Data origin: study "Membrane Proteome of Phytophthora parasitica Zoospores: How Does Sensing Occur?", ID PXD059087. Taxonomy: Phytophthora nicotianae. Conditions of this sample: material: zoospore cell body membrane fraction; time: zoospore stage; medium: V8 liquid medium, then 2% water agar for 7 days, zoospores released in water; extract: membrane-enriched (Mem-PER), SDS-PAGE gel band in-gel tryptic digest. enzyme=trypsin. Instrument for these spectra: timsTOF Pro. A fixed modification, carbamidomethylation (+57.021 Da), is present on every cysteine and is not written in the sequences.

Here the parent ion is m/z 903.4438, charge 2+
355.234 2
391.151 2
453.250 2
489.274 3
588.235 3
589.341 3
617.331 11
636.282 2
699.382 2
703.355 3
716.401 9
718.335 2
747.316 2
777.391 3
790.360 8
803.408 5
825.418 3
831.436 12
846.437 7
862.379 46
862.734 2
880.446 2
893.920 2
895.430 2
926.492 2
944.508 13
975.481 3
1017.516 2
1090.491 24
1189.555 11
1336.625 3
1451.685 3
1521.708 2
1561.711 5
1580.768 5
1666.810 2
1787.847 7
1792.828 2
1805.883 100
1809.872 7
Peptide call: LLQDFVDLPESSDAEK (0.99)
Modified residues: none; Elemental formula: C79H124N18O30; Theoretical neutral mass: 1804.8731 Da; Intensity explained: 76%; Precursor neutral mass: 1804.873 Da; Residues the ladder does not order: P9-E10, S11-K16
Fragment matches: 636.282 -> y6, 862.379 -> y8, 1090.491 -> y10, 1189.555 -> y11, 1336.625 -> y12, 790.360 -> y14++, 355.234 -> b3, 617.331 -> b5, 716.401 -> b6, 831.436 -> b7, 944.508 -> b8, 747.316 -> y7-H2O, 1561.711 -> y14-H2O, 926.492 -> b8-H2O, 1805.883 -> prec